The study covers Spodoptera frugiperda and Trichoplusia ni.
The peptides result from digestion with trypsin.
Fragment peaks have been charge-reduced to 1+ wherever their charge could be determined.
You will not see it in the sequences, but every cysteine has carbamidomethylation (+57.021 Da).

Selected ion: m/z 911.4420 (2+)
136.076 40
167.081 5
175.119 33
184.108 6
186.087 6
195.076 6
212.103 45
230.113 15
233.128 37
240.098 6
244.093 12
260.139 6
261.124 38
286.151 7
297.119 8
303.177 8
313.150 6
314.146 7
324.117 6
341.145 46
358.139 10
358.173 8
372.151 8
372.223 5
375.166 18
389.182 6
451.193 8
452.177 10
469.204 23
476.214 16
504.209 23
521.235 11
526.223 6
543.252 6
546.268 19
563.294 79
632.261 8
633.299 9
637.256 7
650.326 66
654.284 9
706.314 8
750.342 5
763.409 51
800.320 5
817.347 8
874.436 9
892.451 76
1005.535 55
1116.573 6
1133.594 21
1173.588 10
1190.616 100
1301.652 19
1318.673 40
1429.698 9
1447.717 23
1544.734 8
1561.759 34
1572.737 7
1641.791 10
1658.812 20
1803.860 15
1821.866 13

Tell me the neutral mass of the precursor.
Applying (m/z − 1.00728) × 2 yields 1820.869 Da.

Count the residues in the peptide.
It contains 15 residues.

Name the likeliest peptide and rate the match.
* YPNEQGQIELSPYQR (confidence 0.99)

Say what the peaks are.
1190.62,y10
563.29,y4
892.45,y7
650.33,y5
1005.54,y8
763.41,y6
341.15,internal PNE
212.10,internal PN
136.08,Y immonium
1318.67,y11
261.12,b2
233.13,a2
1561.76,y13
175.12,y1
504.21,b4
1447.72,y12
469.20,internal PNEQ
1133.59,y9
1658.81,y14
1301.65,y11-17
546.27,y4-17
375.17,b3
476.21,a4
1821.87,p
244.09,internal NE
1641.79,y14-17
1173.59,y10-17
358.14,b3-17
874.44,y7-18
633.30,y5-17
1429.70,y12-18
654.28,internal PNEQGQ
303.18,y2
817.35,b7
372.15,internal NEQ
632.26,b5
1544.73,y13-17
286.15,y2-17
314.15,internal QGQ
1116.57,y9-17
389.18,internal PYQ
184.11,internal PN-28
186.09,internal QG
526.22,internal PNEQG
800.32,b7-17